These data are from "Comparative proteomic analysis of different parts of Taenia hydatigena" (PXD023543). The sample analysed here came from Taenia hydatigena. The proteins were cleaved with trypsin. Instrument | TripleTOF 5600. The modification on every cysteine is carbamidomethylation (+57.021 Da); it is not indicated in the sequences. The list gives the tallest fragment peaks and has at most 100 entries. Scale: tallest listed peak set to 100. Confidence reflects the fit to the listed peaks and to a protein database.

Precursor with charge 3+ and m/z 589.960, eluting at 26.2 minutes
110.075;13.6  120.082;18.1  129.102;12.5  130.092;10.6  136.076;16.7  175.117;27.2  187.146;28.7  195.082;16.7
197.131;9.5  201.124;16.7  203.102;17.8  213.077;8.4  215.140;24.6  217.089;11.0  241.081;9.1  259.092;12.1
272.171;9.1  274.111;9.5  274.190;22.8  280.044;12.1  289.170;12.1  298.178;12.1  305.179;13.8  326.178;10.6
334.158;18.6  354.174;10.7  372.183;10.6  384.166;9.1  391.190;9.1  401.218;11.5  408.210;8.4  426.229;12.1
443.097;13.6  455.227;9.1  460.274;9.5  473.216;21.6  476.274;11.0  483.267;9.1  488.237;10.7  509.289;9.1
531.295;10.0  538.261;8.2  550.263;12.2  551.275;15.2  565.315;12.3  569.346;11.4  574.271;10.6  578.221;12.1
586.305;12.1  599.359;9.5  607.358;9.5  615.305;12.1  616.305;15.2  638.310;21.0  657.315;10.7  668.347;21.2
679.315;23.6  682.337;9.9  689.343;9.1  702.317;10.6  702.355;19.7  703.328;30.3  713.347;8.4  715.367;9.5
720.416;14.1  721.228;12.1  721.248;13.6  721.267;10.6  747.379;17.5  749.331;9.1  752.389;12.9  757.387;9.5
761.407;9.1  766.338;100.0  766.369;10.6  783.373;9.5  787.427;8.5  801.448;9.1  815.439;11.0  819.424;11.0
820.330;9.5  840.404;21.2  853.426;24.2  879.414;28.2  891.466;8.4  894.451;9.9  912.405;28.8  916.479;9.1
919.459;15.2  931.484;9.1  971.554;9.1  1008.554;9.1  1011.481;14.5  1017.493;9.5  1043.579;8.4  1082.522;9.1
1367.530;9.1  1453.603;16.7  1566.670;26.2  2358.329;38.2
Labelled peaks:
175.12	y1
274.19	y2
550.26	y4
679.32	y5
766.34	y6
879.41	y7
215.14	b2
473.22	b4
586.31	b5
615.31	y5-CH4SO
197.13	b2-H2O
187.15	a2
Match: TIEELTTTISEM[Oxidation]EVR - high
Modifications: oxidation on M12
Monoisotopic mass: 1766.8608 Da
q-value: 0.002
Neutral mass: 1766.858 Da
Residues the ladder does not order: T1-I2, M12-E13